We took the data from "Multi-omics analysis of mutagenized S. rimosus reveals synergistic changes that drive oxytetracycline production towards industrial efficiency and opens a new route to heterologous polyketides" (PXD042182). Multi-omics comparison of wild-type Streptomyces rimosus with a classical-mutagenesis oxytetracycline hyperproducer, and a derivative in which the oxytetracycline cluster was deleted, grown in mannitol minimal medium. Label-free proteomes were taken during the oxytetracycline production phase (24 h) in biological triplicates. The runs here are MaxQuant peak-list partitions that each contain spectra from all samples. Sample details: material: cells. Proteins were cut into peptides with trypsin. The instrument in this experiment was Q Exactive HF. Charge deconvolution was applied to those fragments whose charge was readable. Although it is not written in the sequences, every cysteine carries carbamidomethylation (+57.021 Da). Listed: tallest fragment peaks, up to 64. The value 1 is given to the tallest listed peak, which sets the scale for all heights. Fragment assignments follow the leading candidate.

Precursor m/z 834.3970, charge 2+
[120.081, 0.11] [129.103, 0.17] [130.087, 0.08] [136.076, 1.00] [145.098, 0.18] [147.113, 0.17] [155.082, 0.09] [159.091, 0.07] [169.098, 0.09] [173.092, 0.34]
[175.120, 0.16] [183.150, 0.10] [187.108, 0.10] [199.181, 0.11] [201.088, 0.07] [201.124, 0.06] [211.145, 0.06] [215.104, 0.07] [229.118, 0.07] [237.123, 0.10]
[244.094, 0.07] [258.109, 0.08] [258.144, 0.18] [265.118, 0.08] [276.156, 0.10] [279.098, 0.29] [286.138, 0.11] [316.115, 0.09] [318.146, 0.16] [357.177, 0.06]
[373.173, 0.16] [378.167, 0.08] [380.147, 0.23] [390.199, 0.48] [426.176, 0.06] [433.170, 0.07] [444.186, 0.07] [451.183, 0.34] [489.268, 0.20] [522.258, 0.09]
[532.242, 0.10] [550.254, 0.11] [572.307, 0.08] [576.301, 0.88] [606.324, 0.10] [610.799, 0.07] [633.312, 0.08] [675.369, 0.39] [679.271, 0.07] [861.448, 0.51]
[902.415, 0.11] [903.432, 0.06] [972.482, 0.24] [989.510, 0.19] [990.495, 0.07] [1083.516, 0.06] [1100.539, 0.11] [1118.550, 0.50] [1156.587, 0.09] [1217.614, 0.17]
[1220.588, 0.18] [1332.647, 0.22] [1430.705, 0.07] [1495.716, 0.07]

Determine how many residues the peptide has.
14 residues.

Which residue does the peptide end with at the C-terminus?
K, that is, lysine.

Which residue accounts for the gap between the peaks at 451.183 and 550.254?
The interval measures 99.071 and matches valine (V), residue mass 99.068.

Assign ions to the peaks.
129.10: y1-H2O
130.09: y1-NH3
136.08: imm. Y
145.10: a2
147.11: y1
155.08: b2-H2O
159.09: imm. W
169.10: internal-VS-H2O
173.09: b2
187.11: internal-VS
201.12: internal-VE-CO
215.10: internal-DV
229.12: internal-VE
237.12: internal-TY-CO
244.09: internal-NE
258.11: internal-EQ
258.14: y2-H2O
265.12: internal-TY
276.16: y2
279.10: internal-YD
318.15: b3-H2O
357.18: internal-VEQ
373.17: y3-NH3
378.17: internal-YDV
380.15: internal-TYD
390.20: y3
426.18: internal-EQW-H2O
433.17: b4-H2O
444.19: internal-EQW
451.18: b4
489.27: y4
522.26: a5
532.24: b5-H2O
550.25: b5
576.30: y5
675.37: y6
861.45: y7
972.48: y8-NH3
989.51: y8
1100.54: y9-H2O
1118.55: y9
1217.61: y10
1332.65: y11
1495.72: y12

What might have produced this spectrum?
ATYDVEQWVSVNEK (confidence 0.99)

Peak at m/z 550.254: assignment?
At m/z 550.254: b5, corresponding to the first 5 residues (ATYDV), charge 1+.

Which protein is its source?
DNRLRE domain-containing protein (SRIMR7_09420, A0ABY3YWF2), residues 55 to 68.